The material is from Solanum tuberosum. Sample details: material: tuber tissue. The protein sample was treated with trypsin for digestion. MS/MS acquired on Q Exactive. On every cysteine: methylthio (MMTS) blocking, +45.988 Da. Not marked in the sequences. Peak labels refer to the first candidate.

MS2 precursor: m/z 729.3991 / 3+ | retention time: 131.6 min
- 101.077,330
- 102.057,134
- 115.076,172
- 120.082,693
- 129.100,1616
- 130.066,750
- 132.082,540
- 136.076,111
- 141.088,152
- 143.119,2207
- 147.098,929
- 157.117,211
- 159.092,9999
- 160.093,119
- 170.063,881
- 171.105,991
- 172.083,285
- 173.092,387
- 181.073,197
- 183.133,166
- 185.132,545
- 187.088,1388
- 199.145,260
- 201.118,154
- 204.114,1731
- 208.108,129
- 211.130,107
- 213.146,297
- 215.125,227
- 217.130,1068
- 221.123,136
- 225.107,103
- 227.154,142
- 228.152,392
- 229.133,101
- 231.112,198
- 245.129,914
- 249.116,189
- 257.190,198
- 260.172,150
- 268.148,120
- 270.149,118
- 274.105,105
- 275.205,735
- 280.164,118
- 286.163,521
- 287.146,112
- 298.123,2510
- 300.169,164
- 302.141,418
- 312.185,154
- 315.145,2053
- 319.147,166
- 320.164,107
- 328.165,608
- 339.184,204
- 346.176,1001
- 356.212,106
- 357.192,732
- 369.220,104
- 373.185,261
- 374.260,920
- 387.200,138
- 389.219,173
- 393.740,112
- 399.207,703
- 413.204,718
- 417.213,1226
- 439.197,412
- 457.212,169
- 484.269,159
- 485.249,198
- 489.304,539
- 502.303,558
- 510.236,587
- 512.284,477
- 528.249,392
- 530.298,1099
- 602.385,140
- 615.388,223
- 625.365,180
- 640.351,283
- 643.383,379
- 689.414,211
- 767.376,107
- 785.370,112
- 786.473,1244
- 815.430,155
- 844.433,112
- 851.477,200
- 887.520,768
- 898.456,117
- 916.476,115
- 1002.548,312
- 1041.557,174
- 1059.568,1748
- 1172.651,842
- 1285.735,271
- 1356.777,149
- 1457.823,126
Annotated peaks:
275.21  y2 +KK
489.30  y4 +DV
602.39  y5 +I
689.41  y6 +S
786.47  y7 +P
393.74  y7²⁺
887.52  y8 +T
1002.55  y9 +D
1059.57  y10 +G
1172.65  y11 +L
1285.74  y12 +L
1356.78  y13 +A
1457.82  y14 +T
851.48  y16²⁺ +PF
357.19  b3 +GLW
485.25  b4 +Q
1041.56  y10-H2O
339.18  b3-H2O
143.12  a2
173.09  int TA
245.13  int PF
274.11  int GDT
300.17  int LW
315.15  int WQ
328.17  int PFT-H2O
346.18  int PFT
373.19  int QPF
413.20  int PSID
417.21  int PFTA
530.30  int PFTAL
643.38  int PFTALL
120.08  Imm-F
159.09  Imm-W
Peptide candidates:
  GLWQPFTALLGDTPSIDVKK (99%)
Modifications: none
Chemical formula: C102H160N24O29
Intensity explained: 54%
Bonds covered: 14 of 19
Observed mass: 2185.175 Da